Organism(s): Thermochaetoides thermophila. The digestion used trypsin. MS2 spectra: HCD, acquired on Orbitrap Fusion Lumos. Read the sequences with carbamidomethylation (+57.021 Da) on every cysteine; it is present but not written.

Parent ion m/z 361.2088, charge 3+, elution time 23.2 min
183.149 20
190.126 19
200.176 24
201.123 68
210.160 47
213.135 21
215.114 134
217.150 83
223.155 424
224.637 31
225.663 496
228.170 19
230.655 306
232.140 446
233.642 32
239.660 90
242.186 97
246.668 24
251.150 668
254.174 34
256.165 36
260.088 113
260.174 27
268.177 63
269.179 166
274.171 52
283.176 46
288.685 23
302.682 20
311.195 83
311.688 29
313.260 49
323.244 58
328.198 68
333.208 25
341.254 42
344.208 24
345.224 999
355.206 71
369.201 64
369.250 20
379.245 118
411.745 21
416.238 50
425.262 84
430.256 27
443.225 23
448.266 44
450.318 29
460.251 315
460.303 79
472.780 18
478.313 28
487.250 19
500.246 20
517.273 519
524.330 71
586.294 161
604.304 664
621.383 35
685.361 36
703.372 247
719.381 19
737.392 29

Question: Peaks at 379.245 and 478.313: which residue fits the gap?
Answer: The step is 99.068; valine (V) has residue mass 99.068 and matches it.

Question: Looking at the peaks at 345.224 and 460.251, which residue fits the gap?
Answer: The spacing of 115.027 matches aspartate (D), whose residue mass is 115.027.

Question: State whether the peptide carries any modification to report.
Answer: No, nothing to report.

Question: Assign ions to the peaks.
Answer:
mz,ion
232.140,y2 +GR
345.224,y3 +L
460.251,y4 +D
517.273,y5 +G
604.304,y6 +S
703.372,y7 +V
416.238,y8^2+ +K
472.780,y9^2+ +L
251.150,b2 +HL
379.245,b3 +K
190.126,b3^2+
478.313,b4 +V
239.660,b4^2+
283.176,b5^2+ +S
311.688,b6^2+ +G
737.392,b7 +D
369.201,b7^2+
215.114,y2-NH3
328.198,y3-NH3
443.225,y4-NH3
500.246,y5-NH3
586.294,y6-H2O
685.361,y7-H2O
460.303,b4-H2O
230.655,b4-H2O^2+
274.171,b5-H2O^2+
302.682,b6-H2O^2+
719.381,b7-H2O
223.155,a2
450.318,a4
355.206,parent-H2O^3+
200.176,internal-KV-CO
228.170,internal-KV
242.186,internal-LK
260.088,internal-SGD
341.254,internal-LKV

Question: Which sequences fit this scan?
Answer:
- HLKVSGDLGR [99%]

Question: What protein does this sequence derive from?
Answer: NADH dehydrogenase (Ubiquinone)-like protein (CTHT_0048740, G0SB35, Chaetomium thermophilum), residues 89 to 98.